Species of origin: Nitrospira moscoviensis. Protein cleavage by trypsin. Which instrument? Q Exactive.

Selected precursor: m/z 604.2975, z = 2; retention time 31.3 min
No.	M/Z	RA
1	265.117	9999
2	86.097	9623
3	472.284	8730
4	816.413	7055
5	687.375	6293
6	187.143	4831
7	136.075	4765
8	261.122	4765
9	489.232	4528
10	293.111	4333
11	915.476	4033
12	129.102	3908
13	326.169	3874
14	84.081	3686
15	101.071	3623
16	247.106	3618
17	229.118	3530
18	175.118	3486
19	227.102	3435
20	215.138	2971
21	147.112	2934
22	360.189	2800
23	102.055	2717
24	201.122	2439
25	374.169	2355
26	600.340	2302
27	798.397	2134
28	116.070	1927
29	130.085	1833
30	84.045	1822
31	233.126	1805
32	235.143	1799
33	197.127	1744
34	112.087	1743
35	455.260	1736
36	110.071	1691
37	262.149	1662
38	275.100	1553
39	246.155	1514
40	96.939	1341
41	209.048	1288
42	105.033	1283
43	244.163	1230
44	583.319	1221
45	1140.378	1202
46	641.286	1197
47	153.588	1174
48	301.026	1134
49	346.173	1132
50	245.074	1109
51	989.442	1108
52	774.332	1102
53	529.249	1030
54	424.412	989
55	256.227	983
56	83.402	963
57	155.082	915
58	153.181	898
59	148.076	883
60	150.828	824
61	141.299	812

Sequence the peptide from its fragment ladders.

A neutral mass of 1206.580 Da follows from the precursor at m/z 604.2975 with charge 2+.

For the y series, read from the C-terminus and start from water plus a proton (19.018):
y1 175.118: +156.100 = R
y2 262.149: +87.031 = S
y4 472.284: +210.135 = a gap, perhaps L/I + P
y5 600.340: +128.056 = Q
y6 687.375: +87.035 = S
y7 816.413: +129.038 = E
y8 915.476: +99.063 = V
From the last y ion to the intact peptide (MH+): 292.11 = a gap, perhaps E + Y

Partial sequence: [gap 292.11]VESQ[gap 210.135]SR.

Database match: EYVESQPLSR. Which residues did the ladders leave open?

Gap 292.11 -> EY (292.106)
Gap 210.135 -> PL (210.137)
Calculated mass 1206.588 Da; observed 1206.580 Da.

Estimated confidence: 99%
Ions assigned:
m/z 265.117: a2+
m/z 86.097: L/I immonium
m/z 472.284: y4+
m/z 816.413: y7+
m/z 687.375: y6+
m/z 136.075: Y immonium
m/z 293.111: b2+
m/z 915.476: y8+
m/z 101.071: Q immonium
m/z 229.118: int(VE)
m/z 175.118: y1+
m/z 102.055: a1+
m/z 201.122: int(LS)
m/z 374.169: b3-H2O+
m/z 600.340: y5+
m/z 798.397: y7-H2O+
m/z 84.045: E-H2O immonium
m/z 112.087: R-NH3 immonium
m/z 455.260: y4-NH3+
m/z 262.149: y2+
m/z 275.100: b2-H2O+
m/z 583.319: y5-NH3+